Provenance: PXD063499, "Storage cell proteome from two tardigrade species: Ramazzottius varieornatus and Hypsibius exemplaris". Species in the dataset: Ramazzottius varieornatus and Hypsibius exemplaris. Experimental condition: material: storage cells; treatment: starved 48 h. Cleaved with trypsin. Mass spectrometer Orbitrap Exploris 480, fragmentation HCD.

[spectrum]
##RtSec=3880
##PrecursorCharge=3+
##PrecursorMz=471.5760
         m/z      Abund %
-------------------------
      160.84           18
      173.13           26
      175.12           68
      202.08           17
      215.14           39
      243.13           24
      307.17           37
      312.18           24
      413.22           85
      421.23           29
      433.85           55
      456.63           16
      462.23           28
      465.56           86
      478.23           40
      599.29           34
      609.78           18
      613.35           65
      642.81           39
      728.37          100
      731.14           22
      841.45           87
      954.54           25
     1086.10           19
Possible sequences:
#1 NSQEILDSITHR (prob. 99%)
PTMs: none | Calculated monoisotopic mass: 1411.7056 Da | Mass error: +0.4 ppm | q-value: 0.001 | Taxon: Ramazzottius varieornatus | Precursor neutral mass: 1411.706 Da | Order not fixed by the main ion series: N1-S2, Q3-E4, S8-I9
Peak annotations: 175.12 is y1, 312.18 is y2, 413.22 is y3, 613.35 is y5, 307.17 is y5²⁺, 728.37 is y6, 841.45 is y7, 421.23 is y7²⁺, 954.54 is y8, 202.08 is b2, 215.14 is int(IT), 243.13 is int(EI)